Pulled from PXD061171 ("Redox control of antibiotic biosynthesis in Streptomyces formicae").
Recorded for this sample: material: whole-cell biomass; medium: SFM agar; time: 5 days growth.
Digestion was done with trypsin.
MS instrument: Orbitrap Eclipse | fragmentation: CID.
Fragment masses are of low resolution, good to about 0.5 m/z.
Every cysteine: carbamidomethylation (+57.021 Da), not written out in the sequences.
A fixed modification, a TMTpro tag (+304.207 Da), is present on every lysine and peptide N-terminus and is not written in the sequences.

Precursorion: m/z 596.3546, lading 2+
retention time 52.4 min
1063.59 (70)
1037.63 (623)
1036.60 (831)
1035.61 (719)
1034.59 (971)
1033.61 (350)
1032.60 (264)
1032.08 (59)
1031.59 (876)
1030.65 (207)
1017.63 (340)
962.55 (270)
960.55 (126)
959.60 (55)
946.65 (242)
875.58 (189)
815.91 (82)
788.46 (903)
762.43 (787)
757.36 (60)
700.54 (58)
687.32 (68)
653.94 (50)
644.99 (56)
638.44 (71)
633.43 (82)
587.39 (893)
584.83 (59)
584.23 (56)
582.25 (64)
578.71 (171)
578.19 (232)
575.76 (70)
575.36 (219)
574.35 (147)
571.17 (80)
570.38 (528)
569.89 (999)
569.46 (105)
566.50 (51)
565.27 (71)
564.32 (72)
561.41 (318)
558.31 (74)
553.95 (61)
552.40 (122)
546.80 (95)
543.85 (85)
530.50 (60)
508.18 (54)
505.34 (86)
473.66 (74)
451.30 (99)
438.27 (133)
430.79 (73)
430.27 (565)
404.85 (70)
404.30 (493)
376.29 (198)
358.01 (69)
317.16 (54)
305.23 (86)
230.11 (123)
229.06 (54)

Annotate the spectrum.
- y3 +AAR, 317.16
- y4 +L, 430.27
- y7 +GAE, 687.32
- y8 +T, 788.46
- b1 +V, 404.30
- b2 +T, 505.34
- b4 +GA, 633.43
- b5 +E, 762.43
- b6 +L, 875.58
- b7 +A, 946.65
- b8 +A, 1017.63
- y2-NH3, 229.06
- a1, 376.29
- precursor-H2O 2+, 587.39

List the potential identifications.
- VTGAELAAR, very high

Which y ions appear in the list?
y3, y4, y7 and y8.